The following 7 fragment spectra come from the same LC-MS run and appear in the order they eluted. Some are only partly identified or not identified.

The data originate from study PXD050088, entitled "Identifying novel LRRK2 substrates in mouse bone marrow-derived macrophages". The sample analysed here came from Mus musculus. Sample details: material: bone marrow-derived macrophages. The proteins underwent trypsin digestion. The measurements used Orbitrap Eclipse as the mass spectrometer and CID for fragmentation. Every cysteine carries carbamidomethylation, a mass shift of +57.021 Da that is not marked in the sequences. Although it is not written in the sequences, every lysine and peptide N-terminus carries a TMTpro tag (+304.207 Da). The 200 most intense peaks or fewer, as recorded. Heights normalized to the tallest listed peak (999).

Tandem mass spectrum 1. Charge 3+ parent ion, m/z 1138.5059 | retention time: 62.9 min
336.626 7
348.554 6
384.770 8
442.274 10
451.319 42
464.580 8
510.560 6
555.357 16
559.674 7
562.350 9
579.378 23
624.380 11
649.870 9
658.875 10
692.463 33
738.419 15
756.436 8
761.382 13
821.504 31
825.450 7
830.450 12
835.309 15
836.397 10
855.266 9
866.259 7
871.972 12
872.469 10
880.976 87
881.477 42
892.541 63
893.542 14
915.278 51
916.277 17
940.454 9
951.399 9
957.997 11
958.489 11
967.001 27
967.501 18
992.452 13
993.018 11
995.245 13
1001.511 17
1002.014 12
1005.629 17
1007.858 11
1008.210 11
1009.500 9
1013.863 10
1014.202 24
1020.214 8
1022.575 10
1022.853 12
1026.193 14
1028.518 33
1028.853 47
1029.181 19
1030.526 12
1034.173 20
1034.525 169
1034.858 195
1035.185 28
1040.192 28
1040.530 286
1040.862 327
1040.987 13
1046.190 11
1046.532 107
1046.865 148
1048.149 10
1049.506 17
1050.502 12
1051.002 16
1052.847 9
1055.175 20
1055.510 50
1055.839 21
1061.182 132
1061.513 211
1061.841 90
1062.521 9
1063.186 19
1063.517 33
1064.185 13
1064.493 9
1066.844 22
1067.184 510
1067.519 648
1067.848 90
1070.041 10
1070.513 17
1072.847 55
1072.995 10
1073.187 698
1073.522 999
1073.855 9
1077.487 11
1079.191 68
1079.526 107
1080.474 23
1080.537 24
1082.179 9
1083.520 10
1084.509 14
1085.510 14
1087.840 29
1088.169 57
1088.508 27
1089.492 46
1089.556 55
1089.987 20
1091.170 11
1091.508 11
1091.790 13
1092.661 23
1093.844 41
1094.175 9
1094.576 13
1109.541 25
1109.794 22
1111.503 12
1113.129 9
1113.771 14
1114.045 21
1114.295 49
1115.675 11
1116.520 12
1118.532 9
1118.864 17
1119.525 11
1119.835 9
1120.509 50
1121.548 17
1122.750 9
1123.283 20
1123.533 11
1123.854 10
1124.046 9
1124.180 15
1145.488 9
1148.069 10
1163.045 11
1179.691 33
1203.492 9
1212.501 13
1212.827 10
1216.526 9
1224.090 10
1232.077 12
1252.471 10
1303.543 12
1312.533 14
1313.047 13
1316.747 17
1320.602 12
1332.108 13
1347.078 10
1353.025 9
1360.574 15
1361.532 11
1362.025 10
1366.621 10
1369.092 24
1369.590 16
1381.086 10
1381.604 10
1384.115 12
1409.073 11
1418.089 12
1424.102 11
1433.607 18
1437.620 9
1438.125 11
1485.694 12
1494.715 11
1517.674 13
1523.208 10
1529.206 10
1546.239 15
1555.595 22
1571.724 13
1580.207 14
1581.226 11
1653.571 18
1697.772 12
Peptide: HLS(+79.97)NSS(+79.97)SHS(+79.97)GDTSQQHSSIAELQK
Conf.: less likely
Other candidates: HLS(+79.97)NS(+79.97)SSHS(+79.97)GDTSQQHSSIAELQK - less likely; HLSNS(+79.97)S(+79.97)SHS(+79.97)GDTSQQHSSIAELQK - less likely; HLS(+79.97)NSSS(+79.97)HS(+79.97)GDTSQQHSSIAELQK - less likely
Positional isomers that this scan does not fully resolve.
Observed mass: 3412.496 Da
Peak labels, assuming the first:
b1: 442.274
y1: 451.319
b2: 555.357
y2-NH3: 562.350
y2: 579.378
b3-H3PO4: 624.380
y9-H2O²⁺: 649.870
y9²⁺: 658.875
y3: 692.463
b4-H3PO4: 738.419
y4: 821.504
b5-H3PO4: 825.450
y12²⁺: 830.450
b4: 836.397
y13-H2O²⁺: 871.972
y13-H2O²⁺ 13C: 872.469
y13²⁺: 880.976
y13²⁺ 13C: 881.477
y5: 892.541
y5 13C: 893.542
y15-H2O²⁺: 957.997
y15²⁺: 967.001
y15²⁺ 13C: 967.501
b6-H3PO4: 992.452
y16-H3PO4²⁺: 1001.511
y16-H3PO4²⁺ 13C: 1002.014
y6: 1005.629
y17-H3PO4²⁺: 1070.041
y7: 1092.661
y8: 1179.691
b19-H3PO4²⁺: 1212.501
b21-H3PO4²⁺: 1312.533
y9: 1316.747
b21-NH3²⁺: 1353.025
b21²⁺: 1361.532
b21²⁺ 13C: 1362.025
b22-H3PO4²⁺: 1369.092
b22-H3PO4²⁺ 13C: 1369.590
y22-H3PO4²⁺: 1381.086
b22-H2O²⁺: 1409.073
b11-H3PO4: 1555.595
b11: 1653.571

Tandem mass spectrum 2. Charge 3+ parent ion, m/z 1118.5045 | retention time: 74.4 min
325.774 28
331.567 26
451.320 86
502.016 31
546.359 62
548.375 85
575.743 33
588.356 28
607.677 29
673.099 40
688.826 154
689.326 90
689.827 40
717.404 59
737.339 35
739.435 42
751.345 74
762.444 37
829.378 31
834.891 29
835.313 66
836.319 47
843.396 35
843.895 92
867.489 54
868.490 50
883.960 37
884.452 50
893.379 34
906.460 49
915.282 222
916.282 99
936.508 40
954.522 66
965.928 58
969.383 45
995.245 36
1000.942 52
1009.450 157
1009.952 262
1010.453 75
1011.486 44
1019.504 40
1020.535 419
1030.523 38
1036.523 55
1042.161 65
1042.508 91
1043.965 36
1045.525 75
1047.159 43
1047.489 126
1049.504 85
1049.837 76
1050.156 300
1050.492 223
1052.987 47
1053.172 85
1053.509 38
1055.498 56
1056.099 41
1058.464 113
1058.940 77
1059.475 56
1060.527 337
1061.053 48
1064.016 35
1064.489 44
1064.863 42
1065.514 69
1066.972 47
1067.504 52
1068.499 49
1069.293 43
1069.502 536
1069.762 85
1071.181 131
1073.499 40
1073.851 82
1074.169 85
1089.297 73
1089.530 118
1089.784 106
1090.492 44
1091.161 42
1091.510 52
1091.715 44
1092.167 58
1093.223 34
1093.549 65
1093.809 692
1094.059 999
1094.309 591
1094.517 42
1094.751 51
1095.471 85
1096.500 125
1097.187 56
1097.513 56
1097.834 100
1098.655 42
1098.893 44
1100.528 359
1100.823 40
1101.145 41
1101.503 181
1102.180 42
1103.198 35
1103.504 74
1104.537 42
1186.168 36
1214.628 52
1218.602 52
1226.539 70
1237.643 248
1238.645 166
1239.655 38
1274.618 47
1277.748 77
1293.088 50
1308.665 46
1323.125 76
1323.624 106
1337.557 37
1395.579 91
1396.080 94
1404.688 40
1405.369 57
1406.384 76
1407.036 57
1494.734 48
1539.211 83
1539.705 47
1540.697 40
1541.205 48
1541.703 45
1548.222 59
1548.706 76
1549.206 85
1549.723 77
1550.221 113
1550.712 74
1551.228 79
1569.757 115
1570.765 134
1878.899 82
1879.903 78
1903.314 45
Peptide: STFVQSPADACTPPDTSSAS(+79.97)EDEGSLRR as its M+1 isotope
Conf.: less likely
Other candidates: STFVQSPADACTPPDTS(+79.97)SASEDEGSLRR as its M+1 isotope - less likely; STFVQSPADACTPPDTSS(+79.97)ASEDEGSLRR as its M+1 isotope - less likely; STFVQSPADACTPPDT(+79.97)SSASEDEGSLRR as its M+1 isotope - less likely
Positional isomers that this scan does not fully resolve.
Source protein: Disco-interacting protein 2 homolog B (Dip2b, Q3UH60)
Observed mass: 3352.492 Da (M+1 peak)
Peak labels, assuming the first:
y5: 588.356
y13-H3PO4²⁺: 688.826
y13-H3PO4²⁺ 13C: 689.326
y13-H3PO4²⁺ 13C2: 689.827
y6: 717.404
b4: 739.435
y16-H3PO4²⁺: 843.396
y16-H3PO4²⁺ 13C: 843.895
b5: 867.489
b5 13C: 868.490
b6-H2O: 936.508
b6: 954.522
y19-H3PO4²⁺: 1009.450
y19-H3PO4²⁺ 13C: 1009.952
y19-H3PO4²⁺ 13C2: 1010.453
y20-H3PO4²⁺: 1066.972
b9: 1237.643
b9 13C: 1238.645
b9 13C2: 1239.655
b10: 1308.665
b12: 1569.757
b12 13C: 1570.765
b15: 1878.899
b15 13C: 1879.903

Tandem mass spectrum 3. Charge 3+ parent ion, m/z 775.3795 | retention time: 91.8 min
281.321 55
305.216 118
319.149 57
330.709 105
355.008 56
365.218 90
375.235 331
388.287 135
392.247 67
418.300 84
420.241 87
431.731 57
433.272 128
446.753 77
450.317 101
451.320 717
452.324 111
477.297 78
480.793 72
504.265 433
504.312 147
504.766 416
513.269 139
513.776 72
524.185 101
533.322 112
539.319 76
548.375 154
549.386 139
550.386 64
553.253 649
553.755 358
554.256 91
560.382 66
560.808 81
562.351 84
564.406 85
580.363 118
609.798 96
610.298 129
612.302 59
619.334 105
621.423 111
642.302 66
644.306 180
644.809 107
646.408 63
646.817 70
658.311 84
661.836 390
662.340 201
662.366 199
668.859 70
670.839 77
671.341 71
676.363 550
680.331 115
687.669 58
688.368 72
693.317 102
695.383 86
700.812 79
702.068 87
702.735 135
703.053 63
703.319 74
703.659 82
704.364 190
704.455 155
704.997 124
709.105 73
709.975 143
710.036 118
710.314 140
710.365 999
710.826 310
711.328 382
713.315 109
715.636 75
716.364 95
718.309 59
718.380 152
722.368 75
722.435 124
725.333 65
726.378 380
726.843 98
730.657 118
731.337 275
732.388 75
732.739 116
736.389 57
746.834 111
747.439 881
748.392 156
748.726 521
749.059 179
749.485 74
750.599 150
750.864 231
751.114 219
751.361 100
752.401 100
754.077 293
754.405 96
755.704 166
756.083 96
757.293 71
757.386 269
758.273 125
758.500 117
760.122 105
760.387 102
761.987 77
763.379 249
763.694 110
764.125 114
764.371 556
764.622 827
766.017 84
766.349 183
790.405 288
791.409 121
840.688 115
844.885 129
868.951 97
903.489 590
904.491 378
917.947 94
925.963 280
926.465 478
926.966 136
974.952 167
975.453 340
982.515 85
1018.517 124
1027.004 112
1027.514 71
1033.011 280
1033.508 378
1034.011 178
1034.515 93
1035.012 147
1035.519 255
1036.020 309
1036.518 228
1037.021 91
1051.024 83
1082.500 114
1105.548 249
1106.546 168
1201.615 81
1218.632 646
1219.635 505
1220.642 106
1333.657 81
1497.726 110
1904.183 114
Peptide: GAARS(+79.97)YDLSDITQADLSR as its M+1 isotope
Conf.: almost certain
Other candidates: nothing close
Mods: phosphorylation on S5
Matched intensity: 34%
Observed mass: 2323.117 Da (M+1 peak)
Order not shown by the fragments: G1-A2, S5-Y6, T12-D15, L16-R18
Peak labels:
intact tag: 305.216
b4²⁺: 330.709
b5-H3PO4²⁺: 365.218
y3: 375.235
b2: 433.272
b6-H3PO4²⁺: 446.753
b7-H3PO4²⁺: 504.265
b3: 504.312
b7-H3PO4²⁺ 13C: 504.766
b7²⁺: 553.253
b7²⁺ 13C: 553.755
b7²⁺ 13C2: 554.256
b8-H3PO4²⁺: 560.808
b8²⁺: 609.798
b8²⁺ 13C: 610.298
b9-H2O²⁺: 644.306
b9-H2O²⁺ 13C: 644.809
b10-H3PO4²⁺: 661.836
b10-H3PO4²⁺ 13C: 662.340
b10²⁺: 710.826
b10²⁺ 13C: 711.328
b11-H3PO4²⁺: 718.380
y7: 790.405
y7 13C: 791.409
y8: 903.489
y8 13C: 904.491
b15-H3PO4²⁺: 925.963
b15-H3PO4²⁺ 13C: 926.465
b15-H3PO4²⁺ 13C2: 926.966
b15²⁺: 974.952
b15²⁺ 13C: 975.453
y9: 1018.517
y10: 1105.548
y10 13C: 1106.546
y11-NH3: 1201.615
y11: 1218.632
y11 13C: 1219.635
y11 13C2: 1220.642
y12: 1333.657

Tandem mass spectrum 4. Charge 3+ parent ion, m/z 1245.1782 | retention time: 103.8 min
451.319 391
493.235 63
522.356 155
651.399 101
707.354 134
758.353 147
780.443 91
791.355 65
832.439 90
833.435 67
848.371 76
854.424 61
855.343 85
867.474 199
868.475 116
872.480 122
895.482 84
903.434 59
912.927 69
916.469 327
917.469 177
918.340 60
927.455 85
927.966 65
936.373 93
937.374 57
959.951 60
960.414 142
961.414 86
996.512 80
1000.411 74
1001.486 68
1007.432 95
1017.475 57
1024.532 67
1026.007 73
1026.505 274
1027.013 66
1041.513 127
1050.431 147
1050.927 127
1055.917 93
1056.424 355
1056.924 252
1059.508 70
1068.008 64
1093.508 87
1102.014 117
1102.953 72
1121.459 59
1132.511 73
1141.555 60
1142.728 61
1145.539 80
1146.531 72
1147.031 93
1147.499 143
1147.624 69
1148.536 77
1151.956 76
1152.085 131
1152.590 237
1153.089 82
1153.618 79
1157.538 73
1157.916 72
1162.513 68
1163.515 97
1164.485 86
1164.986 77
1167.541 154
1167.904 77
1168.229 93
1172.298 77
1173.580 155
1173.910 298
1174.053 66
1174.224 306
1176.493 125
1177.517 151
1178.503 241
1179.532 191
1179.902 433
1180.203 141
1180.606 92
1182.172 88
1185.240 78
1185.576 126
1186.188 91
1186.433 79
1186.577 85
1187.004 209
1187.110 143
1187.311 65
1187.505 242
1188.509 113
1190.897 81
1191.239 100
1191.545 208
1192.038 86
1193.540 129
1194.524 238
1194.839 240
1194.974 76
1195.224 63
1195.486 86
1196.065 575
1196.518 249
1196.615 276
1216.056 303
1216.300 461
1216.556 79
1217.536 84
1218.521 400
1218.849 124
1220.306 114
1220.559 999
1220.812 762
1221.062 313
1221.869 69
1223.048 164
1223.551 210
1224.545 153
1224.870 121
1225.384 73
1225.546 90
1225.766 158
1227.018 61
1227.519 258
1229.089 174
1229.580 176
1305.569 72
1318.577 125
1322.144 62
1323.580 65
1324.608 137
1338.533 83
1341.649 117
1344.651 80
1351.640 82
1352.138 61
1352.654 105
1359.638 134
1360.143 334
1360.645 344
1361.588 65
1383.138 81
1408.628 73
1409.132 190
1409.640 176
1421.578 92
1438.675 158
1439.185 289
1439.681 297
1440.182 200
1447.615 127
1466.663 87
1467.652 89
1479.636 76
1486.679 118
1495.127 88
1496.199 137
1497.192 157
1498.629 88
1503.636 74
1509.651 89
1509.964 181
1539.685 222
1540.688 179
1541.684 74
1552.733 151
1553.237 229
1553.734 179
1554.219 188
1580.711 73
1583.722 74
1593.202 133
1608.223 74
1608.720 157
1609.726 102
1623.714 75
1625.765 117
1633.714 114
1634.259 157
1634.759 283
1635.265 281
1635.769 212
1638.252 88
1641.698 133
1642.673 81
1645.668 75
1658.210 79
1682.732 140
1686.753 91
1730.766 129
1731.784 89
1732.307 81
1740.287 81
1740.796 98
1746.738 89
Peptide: ASEDFFGSSSGYSS(+79.97)EDDLAGYTDSDQHSSGSR as its M+1 isotope
Conf.: less likely
Other candidates: ASEDFFGSS(+79.97)SGYSSEDDLAGYTDSDQHSSGSR as its M+1 isotope - less likely; ASEDFFGSSSGYS(+79.97)SEDDLAGYTDSDQHSSGSR as its M+1 isotope - less likely; ASEDFFGSSS(+79.97)GYSSEDDLAGYTDSDQHSSGSR as its M+1 isotope - less likely
Positional isomers that this scan does not fully resolve.
Observed mass: 3732.513 Da (M+1 peak)
Peak labels, assuming the first:
y5: 493.235
b4: 707.354
y7: 758.353
y16²⁺: 848.371
b5: 854.424
y9: 960.414
y9 13C: 961.414
b6: 1001.486
b8: 1145.539
y11: 1176.493
b12: 1539.685
b12 13C: 1540.688
b12 13C2: 1541.684
y15: 1580.711

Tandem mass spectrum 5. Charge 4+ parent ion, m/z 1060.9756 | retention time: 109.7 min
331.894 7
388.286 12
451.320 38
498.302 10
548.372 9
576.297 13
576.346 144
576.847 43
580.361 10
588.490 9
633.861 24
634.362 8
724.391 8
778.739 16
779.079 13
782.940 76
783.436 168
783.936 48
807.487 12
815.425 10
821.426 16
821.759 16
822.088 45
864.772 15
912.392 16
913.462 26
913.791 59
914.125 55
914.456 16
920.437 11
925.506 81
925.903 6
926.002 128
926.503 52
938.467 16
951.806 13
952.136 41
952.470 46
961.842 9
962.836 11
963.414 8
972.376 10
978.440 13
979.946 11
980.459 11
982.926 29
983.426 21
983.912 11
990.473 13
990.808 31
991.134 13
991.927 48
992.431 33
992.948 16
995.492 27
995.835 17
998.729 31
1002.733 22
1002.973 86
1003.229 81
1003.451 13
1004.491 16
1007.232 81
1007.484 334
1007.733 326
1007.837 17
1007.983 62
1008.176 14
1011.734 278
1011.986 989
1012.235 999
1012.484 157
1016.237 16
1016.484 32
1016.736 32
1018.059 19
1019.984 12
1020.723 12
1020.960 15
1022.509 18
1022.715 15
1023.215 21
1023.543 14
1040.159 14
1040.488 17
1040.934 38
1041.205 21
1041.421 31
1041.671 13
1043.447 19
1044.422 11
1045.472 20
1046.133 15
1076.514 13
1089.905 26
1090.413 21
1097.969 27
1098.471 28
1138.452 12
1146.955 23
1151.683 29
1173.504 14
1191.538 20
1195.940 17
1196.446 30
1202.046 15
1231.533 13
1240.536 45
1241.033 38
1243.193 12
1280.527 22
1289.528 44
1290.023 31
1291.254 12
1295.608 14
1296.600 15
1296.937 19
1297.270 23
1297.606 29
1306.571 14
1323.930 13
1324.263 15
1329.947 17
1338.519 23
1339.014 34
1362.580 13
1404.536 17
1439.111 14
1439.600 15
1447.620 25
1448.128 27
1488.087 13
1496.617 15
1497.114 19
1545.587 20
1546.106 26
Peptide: ASSTGTES(+79.97)S(+79.97)DDFEERDPDLGDGIEN(+0.98)GVGSPFRK
Conf.: more likely than not
Other candidates: ASSTGTES(+79.97)S(+79.97)DDFEERDPDLGDGIENGVGSPFRK as its M+1 isotope - less likely
Either deamidation, or the instrument picked a heavier isotope.
Observed mass: 4239.873 Da
Peak labels, assuming the first:
y1: 451.320
y6²⁺: 498.302
y8²⁺: 576.346
y8²⁺ 13C: 576.847
y9²⁺: 633.861
y9²⁺ 13C: 634.362
y19³⁺: 778.739
y19³⁺ 13C: 779.079
y12²⁺: 783.436
y12²⁺ 13C: 783.936
y21³⁺: 864.772
y22³⁺: 913.791
y22³⁺ 13C: 914.125
y22³⁺ 13C2: 914.456
y15²⁺: 926.002
y15²⁺ 13C: 926.503
b7: 938.467
y23³⁺: 952.136
y23³⁺ 13C: 952.470
y24³⁺: 990.473
y24³⁺ 13C: 990.808
y24³⁺ 13C2: 991.134
b8-H3PO4: 1007.484
b16-H3PO4²⁺: 1040.934
y25³⁺: 1046.133
b16²⁺: 1089.905
b16²⁺ 13C: 1090.413
b18-H3PO4²⁺: 1146.955
y8: 1151.683
b18²⁺: 1195.940
b18²⁺ 13C: 1196.446
b10-H3PO4: 1289.528
b21²⁺: 1338.519
b21²⁺ 13C: 1339.014
b11-H3PO4: 1404.536
b24-H3PO4²⁺: 1439.111
b24²⁺: 1488.087
b25-H3PO4²⁺: 1496.617
b25-H3PO4²⁺ 13C: 1497.114
b25²⁺: 1545.587

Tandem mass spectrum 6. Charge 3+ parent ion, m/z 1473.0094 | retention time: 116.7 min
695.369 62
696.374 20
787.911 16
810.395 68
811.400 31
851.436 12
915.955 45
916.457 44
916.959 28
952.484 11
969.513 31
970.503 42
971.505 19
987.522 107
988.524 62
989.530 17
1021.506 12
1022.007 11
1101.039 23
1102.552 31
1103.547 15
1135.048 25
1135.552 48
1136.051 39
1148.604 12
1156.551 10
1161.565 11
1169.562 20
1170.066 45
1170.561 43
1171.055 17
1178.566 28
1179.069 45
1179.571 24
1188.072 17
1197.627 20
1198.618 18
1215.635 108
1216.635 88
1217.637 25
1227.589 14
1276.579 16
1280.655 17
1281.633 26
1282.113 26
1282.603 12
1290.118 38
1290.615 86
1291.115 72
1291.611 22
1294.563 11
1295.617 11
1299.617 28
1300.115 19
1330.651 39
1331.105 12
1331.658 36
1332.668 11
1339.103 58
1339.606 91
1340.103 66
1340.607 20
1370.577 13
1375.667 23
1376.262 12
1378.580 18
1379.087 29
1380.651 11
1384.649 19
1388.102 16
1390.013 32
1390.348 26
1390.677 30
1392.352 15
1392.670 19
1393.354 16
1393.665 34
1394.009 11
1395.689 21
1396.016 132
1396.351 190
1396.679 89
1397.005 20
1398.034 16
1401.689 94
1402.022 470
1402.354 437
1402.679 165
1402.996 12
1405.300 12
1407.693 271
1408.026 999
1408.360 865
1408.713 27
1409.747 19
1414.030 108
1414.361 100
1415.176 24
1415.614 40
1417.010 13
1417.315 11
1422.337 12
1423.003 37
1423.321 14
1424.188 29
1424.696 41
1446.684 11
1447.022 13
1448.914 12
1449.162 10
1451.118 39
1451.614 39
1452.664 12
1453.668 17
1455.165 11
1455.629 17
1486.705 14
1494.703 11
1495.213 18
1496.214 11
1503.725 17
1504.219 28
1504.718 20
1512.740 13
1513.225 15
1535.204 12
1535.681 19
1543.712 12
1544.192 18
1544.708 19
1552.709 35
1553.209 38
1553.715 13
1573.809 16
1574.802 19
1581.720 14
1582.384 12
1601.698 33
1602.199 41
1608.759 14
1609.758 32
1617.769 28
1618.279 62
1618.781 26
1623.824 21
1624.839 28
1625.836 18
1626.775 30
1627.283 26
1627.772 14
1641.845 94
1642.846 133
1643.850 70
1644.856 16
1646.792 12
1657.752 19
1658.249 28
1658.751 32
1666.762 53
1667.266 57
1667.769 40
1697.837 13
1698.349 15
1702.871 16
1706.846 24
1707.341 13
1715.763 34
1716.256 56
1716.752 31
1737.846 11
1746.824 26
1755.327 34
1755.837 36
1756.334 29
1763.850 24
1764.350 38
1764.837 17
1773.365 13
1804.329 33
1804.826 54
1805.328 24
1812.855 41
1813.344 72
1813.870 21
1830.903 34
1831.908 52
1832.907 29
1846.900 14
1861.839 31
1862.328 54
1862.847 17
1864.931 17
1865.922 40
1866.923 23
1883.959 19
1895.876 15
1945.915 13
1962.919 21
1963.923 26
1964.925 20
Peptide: FQDDRVTNGVHQEPNTGSS(+79.97)PGS(+79.97)PTLDIDQSIEQLNR as its M+1 isotope
Conf.: about even
Other candidates: FQDDRVTNGVHQEPNTGS(+79.97)SPGS(+79.97)PTLDIDQSIEQLNR as its M+1 isotope - less likely; FQDDRVTNGVHQEPNT(+79.97)GSSPGS(+79.97)PTLDIDQSIEQLNR as its M+1 isotope - less likely
Positional isomers that this scan does not fully resolve.
Source protein: Tensin-3 (Tns3, Q5SSZ5)
Observed mass: 4416.006 Da (M+1 peak)
Peak labels, assuming the first:
b3: 695.369
b3 13C: 696.374
b4: 810.395
b4 13C: 811.400
b12²⁺: 851.436
b13²⁺: 915.955
b13²⁺ 13C: 916.457
b13²⁺ 13C2: 916.959
y8-H2O: 969.513
y8-NH3: 970.503
y8-NH3 13C: 971.505
y8: 987.522
y8 13C: 988.524
y8 13C2: 989.530
b15²⁺: 1021.506
b15²⁺ 13C: 1022.007
y9: 1102.552
y9 13C: 1103.547
b18-H2O²⁺: 1135.048
b18-NH3²⁺: 1135.552
b18-NH3²⁺ 13C: 1136.051
b7-H2O: 1148.604
b19-H3PO4²⁺: 1178.566
b19-H3PO4²⁺ 13C: 1179.069
b19-H3PO4²⁺ 13C2: 1179.571
y10-H2O: 1197.627
y10: 1215.635
y10 13C: 1216.635
y10 13C2: 1217.637
b8: 1280.655
y11: 1330.651
y11 13C: 1331.658
y11 13C2: 1332.668
b22-H3PO4²⁺: 1339.103
b22-H3PO4²⁺ 13C: 1339.606
b22-H3PO4²⁺ 13C2: 1340.103
b22-H3PO4²⁺ 13C3: 1340.607
b22²⁺: 1388.102
b25-H3PO4²⁺: 1494.703
b25-H3PO4²⁺ 13C: 1495.213
b11: 1573.809
b11 13C: 1574.802
b27-H3PO4²⁺: 1608.759
y14-H2O: 1623.824
y14-H2O 13C: 1624.839
y14-H2O 13C2: 1625.836
y14: 1641.845
y14 13C: 1642.846
y14 13C2: 1643.850
y14 13C3: 1644.856
b27²⁺: 1657.752
b27²⁺ 13C: 1658.249
b27²⁺ 13C2: 1658.751
b13: 1830.903
b13 13C: 1831.908
b13 13C2: 1832.907
y17-H3PO4: 1864.931
y17-H3PO4 13C: 1865.922
y17-H3PO4 13C2: 1866.923
y17: 1962.919
y17 13C: 1963.923
y17 13C2: 1964.925

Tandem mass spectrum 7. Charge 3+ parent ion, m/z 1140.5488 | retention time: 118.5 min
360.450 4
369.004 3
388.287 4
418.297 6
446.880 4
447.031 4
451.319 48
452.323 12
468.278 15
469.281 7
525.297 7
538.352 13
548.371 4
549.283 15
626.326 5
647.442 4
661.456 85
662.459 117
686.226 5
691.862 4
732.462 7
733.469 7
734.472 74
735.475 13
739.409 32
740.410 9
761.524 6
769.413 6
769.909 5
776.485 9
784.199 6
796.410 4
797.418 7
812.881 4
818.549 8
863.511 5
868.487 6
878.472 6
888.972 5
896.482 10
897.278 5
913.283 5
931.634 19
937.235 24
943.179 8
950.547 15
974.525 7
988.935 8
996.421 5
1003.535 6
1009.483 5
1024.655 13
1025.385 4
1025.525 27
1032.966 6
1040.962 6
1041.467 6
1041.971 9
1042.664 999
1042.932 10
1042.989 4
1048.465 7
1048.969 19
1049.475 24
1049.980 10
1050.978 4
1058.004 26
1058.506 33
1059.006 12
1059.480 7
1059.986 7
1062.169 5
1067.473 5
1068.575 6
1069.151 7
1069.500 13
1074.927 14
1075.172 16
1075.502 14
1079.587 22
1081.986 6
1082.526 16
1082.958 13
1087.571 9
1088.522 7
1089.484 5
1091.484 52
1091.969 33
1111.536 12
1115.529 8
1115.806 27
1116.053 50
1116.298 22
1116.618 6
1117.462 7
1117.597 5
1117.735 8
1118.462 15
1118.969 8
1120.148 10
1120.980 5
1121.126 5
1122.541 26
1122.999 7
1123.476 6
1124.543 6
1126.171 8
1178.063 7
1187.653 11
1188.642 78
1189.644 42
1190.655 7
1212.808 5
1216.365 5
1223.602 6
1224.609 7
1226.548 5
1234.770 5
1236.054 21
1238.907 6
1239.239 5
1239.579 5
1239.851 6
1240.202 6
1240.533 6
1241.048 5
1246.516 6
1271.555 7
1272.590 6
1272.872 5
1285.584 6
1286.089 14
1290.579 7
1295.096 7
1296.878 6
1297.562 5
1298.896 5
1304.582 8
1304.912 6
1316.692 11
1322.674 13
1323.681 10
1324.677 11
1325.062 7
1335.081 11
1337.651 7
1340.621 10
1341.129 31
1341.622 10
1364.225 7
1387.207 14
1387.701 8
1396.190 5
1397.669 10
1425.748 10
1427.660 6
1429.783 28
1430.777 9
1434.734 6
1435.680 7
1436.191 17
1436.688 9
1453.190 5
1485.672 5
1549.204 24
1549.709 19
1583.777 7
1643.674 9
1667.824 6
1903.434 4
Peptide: EDPIY(+79.97)DEPEGLAPAPPRGLYDLPQEPR as its M+1 isotope
Conf.: less likely
Other candidates: EDPIY(+79.97)DEPEGLAPAPPRGLYDLPQ(+0.98)EPR - less likely
Either deamidation, or the instrument picked a heavier isotope.
Observed mass: 3418.625 Da (M+1 peak)
Peak labels, assuming the first:
b2: 549.283
y5: 626.326
y6: 739.409
y6 13C: 740.410
y13²⁺: 769.413
y13²⁺ 13C: 769.909
y14-NH3²⁺: 796.410
y16²⁺: 888.972
a6: 1089.484
b6: 1117.462
b6 13C: 1118.462
b7: 1246.516
b21²⁺: 1340.621
b21²⁺ 13C: 1341.129
b21²⁺ 13C2: 1341.622
y25²⁺: 1435.680
y25²⁺ 13C: 1436.191
y25²⁺ 13C2: 1436.688